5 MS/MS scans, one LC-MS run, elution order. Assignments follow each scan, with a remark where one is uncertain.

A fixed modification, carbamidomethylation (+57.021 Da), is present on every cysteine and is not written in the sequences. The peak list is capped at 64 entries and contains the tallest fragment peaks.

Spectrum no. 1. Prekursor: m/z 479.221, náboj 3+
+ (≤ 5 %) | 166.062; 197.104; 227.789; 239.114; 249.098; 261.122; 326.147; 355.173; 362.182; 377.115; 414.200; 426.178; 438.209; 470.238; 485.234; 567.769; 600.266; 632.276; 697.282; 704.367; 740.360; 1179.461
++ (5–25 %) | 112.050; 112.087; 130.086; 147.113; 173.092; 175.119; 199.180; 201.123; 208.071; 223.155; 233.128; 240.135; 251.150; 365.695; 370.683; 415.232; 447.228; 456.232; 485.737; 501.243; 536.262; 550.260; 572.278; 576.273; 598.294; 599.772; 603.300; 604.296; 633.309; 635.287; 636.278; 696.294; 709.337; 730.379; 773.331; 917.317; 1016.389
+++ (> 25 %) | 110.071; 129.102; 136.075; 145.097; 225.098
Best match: HLENN[Deamidated]SHFGSHR - 65%; HLEN[Deamidated]NSHFGSHR - 30%
Too few site-determining ions to place the modification firmly.
Source protein: ATP-dependent RNA helicase A (Dhx9, O70133)
Species: Mus musculus
Fragment assignments, assuming the first: 110.07 is immonium H | 175.12 is y1 | 603.30 is y5 | 456.23 is y4 | 223.16 is a2 | 251.15 is b2 | 696.29 is b6 | 370.68 is y6++ | 112.09 is immonium R-NH3 | 362.18 is b3-H2O | 414.20 is y7++ | 740.36 is y6

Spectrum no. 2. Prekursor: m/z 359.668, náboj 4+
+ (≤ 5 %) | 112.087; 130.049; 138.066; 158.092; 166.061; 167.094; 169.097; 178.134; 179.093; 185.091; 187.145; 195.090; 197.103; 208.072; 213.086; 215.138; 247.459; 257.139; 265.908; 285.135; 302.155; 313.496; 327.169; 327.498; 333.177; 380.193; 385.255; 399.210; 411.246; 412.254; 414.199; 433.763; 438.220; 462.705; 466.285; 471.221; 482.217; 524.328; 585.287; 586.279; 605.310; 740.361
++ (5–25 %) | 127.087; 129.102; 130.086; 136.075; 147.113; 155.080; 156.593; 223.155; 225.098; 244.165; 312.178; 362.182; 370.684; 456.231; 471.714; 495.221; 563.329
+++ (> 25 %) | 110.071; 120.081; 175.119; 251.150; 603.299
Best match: HLEN[Deamidated]NSHFGSHR - 80%; HLENN[Deamidated]SHFGSHR - 10%; HLENNSHFGSHR as its M+1 isotope - 5%
Source protein: ATP-dependent RNA helicase A (Dhx9, O70133)
Species: Mus musculus
Fragment assignments, assuming the first: 110.07 is immonium H | 251.15 is b2 | 120.08 is immonium F | 603.30 is y5 | 175.12 is y1 | 456.23 is y4 | 223.16 is a2 | 362.18 is b3-H2O | 370.68 is y6++ | 312.18 is y2 | 225.10 is int SH | 495.22 is b4 | 156.59 is y2++ | 462.71 is y8-NH3++ | 399.21 is y3 | 112.09 is immonium R-NH3 | 414.20 is y7++ | 247.46 is y6+++ | 380.19 is b3 | 302.16 is y5++ | 197.10 is int SH-CO | 257.14 is int HF-CO | 158.09 is y1-NH3 | 285.14 is int HF | 740.36 is y6 | 471.22 is y8++ | 586.28 is y5-NH3 | 585.29 is y5-H2O | 438.22 is y4-H2O

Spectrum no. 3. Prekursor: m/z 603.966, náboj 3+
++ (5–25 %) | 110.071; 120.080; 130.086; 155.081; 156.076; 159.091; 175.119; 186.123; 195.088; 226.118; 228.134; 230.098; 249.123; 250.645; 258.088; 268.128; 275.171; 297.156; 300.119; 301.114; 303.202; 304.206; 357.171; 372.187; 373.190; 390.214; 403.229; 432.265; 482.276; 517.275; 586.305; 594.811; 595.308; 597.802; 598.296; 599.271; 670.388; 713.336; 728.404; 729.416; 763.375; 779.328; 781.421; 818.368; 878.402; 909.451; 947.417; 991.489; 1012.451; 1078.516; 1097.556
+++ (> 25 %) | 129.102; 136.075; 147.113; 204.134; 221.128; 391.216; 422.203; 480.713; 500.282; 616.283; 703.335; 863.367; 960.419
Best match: GHPGPP[Oxidation]GPP[Oxidation]GEQGLPGAAGK - 35%; GHP[Oxidation]GPPGPP[Oxidation]GEQGLPGAAGK - 35%
Too few site-determining ions to place the modification firmly.
Fragment assignments, assuming the first: 500.28 is y6 | 129.10 is y1-H2O | 391.22 is y9-NH3++ | 616.28 is b7 | 204.13 is y2 | 422.20 is int PGPP[Oxidation]G | 147.11 is y1 | 670.39 is y8 | 195.09 is b2 | 110.07 is immonium H | 250.65 is y6++ | 1097.56 is y12 | 130.09 is y1-NH3 | 275.17 is y3 | 297.16 is int PGAA | 186.12 is y2-H2O | 226.12 is int PGA | 357.17 is b8++ | 1012.45 is b11 | 403.23 is y5 | 781.42 is y9-NH3 | 598.30 is p-NH3+++ | 597.80 is y13++ | 599.27 is b13++ | 268.13 is int GPP[Oxidation] | 300.12 is int P[Oxidation]GE | 713.34 is b8

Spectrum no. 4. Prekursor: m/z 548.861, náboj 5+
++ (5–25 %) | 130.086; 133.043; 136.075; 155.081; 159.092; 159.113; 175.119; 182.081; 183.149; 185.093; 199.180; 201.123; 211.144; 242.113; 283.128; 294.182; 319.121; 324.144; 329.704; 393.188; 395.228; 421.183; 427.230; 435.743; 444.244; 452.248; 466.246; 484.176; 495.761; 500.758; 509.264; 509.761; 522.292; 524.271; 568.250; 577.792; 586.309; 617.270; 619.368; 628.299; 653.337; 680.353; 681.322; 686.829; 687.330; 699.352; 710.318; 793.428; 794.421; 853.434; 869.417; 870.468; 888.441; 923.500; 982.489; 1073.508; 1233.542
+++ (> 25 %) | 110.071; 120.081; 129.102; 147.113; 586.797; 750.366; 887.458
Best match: QTAHFLLHSPGMSVCWHPEETFK as its M+1 isotope - 90%
Modified residues: only the fixed ones
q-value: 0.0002
Source protein: Nucleoporin Nup37 (Nup37, Q9CWU9)
Species: Mus musculus
Fragment assignments: 110.07 is immonium H | 750.37 is y6 | 120.08 is immonium F | 586.80 is b11-NH3++ | 129.10 is y1-H2O | 147.11 is y1 | 794.42 is b7-NH3 | 130.09 is y1-NH3 | 509.76 is b9-NH3++ | 617.27 is y9++ | 681.32 is y17+++ | 484.18 is int CWH | 159.09 is immonium W | 155.08 is int PG | 568.25 is b5-NH3 | 133.04 is immonium C(cam) | 421.18 is b4-NH3 | 466.25 is b8-NH3++ | 710.32 is y11++ | 586.31 is b11-H2O++ | 793.43 is b7-H2O | 1073.51 is y8 | 395.23 is y3 | 242.11 is int SPG | 509.26 is b9-H2O++ | 869.42 is y7-H2O | 1233.54 is y9 | 185.09 is int SP | 680.35 is b6-H2O | 294.18 is y2 | 524.27 is y4 | 324.14 is int WH

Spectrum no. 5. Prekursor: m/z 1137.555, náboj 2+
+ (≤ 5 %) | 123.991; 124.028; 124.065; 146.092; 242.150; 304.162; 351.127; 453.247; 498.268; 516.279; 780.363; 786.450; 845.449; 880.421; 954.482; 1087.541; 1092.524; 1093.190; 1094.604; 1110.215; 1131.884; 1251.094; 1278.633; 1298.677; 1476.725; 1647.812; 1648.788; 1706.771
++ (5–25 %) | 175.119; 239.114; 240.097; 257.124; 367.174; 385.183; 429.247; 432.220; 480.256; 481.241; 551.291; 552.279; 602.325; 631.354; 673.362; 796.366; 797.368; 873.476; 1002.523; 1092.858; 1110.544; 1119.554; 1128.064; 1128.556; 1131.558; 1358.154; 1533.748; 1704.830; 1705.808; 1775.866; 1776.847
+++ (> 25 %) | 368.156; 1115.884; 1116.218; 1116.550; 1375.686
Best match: QQQLAGNGTPFEESLAGLQER as its M+1 isotope - 60%; QQQLAGN[Deamidated]GTPFEESLAGLQER - 40%
Either deamidation, or the instrument picked a heavier isotope.
Source protein: Signal transducer and transcription activator 6 (Stat6, P52633)
Species: Mus musculus
Fragment assignments, assuming the first: 1375.69 is y12 | 368.16 is b3-NH3 | 481.24 is b4-NH3 | 1128.56 is p-NH3++ | 1704.83 is y16 | 602.33 is y5 | 673.36 is y6 | 257.12 is b2 | 240.10 is b2-NH3 | 873.48 is y8 | 1533.75 is y14 | 175.12 is y1 | 385.18 is b3 | 1128.06 is p-H2O++ | 1002.52 is y9 | 367.17 is b3-H2O | 1131.56 is y10 | 552.28 is b5-NH3 | 432.22 is y3 | 1775.87 is y17 | 480.26 is b4-H2O | 239.11 is b2-H2O | 551.29 is b5-H2O | 498.27 is b4 | 1476.73 is y13 | 780.36 is b8-NH3 | 786.45 is y7 | 242.15 is int QL | 1647.81 is y15 | 304.16 is y2 | 880.42 is b9-H2O | 1278.63 is y11

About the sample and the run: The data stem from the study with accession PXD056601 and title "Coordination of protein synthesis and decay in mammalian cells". The sample originates from Mus musculus. Peptides were generated by digestion with trypsin. The spectra come from Orbitrap Exploris 480, and fragmentation was by HCD.